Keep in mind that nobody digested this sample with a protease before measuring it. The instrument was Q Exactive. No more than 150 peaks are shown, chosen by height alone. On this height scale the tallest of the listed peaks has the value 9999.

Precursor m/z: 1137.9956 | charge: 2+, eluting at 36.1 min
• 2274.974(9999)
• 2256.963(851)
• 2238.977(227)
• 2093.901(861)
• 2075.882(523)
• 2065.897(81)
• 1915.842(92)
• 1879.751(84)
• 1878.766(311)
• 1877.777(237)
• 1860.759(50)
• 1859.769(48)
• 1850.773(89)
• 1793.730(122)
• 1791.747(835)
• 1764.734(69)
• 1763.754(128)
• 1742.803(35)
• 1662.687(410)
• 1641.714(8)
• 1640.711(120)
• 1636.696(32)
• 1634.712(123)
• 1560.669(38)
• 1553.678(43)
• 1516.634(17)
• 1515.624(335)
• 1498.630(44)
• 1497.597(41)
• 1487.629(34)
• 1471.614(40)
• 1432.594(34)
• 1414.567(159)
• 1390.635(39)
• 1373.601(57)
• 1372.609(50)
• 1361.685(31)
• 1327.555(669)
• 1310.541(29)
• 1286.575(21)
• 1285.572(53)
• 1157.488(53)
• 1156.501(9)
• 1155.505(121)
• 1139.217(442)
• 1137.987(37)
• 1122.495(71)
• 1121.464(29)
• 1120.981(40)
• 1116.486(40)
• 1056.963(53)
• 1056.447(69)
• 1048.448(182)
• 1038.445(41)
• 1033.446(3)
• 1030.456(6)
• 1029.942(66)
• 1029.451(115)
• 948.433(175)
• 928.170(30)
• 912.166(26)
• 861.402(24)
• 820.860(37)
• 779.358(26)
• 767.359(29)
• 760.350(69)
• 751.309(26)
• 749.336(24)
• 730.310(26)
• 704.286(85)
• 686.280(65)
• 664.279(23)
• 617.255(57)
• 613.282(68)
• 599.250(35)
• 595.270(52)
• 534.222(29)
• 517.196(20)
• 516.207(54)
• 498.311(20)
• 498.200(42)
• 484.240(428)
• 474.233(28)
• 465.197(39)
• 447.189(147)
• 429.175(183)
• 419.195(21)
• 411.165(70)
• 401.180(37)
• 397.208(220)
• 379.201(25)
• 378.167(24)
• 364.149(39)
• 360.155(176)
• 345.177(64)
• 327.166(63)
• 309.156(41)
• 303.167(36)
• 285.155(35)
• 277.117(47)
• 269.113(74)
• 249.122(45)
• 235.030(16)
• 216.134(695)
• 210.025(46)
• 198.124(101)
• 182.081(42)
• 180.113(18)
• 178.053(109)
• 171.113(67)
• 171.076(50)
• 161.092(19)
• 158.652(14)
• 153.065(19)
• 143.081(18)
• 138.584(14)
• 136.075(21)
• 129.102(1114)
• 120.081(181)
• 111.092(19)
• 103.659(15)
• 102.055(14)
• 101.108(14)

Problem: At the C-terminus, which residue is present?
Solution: Y (tyrosine).

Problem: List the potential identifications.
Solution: [Gln->pyro-Glu]-QFTSSTSYNRGDSTFESKSY, near certain, 99%

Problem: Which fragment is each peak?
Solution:
101.108  imm(K)
102.055  imm(E)
120.081  imm(F)
136.075  imm(Y)
182.081  y1+
269.113  y2+
285.155  internal SKS-H2O
303.167  internal SKS
327.166  internal ESK-H2O
345.177  internal ESK
360.155  b3+
364.149  internal FES
378.167  internal TFE
379.201  y3-H2O+
397.208  y3+
419.195  a4+
429.175  b4-H2O+
447.189  b4+
465.197  internal STFE
484.240  y4+
516.207  b5-H2O+
517.196  b5-NH3+
534.222  b5+
595.270  y5-H2O+
613.282  y5+
617.255  b6-H2O+
664.279  b12++
704.286  b7-H2O+
760.350  y6+
820.860  y14++
861.402  y7+
948.433  y8+
1038.445  b19-H2O++
1137.987  p++
1155.505  b10+
1156.501  b10+ M+1
1310.541  b12-NH3+
1327.555  b12+
1372.609  y12-H2O+
1373.601  y12-NH3+
1390.635  y12+
1414.567  b13+
1487.629  a14+
1497.597  b14-H2O+
1498.630  b14-NH3+
1515.624  b14+
1516.634  b14+ M+1
1553.678  y13+
1634.712  a15+
1640.711  y14+
1641.714  y14+ M+1
1662.687  b15+
1763.754  a16+
1791.747  b16+
1850.773  a17+
1878.766  b17+
1915.842  y17+
2065.897  a19+
2075.882  b19-H2O+
2093.901  b19+
2274.974  p+

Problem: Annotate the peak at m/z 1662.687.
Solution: Ion b15+ is the peak at m/z 1662.687: the first 15 residues (QFTSSTSYNRGDSTF), charge 1+.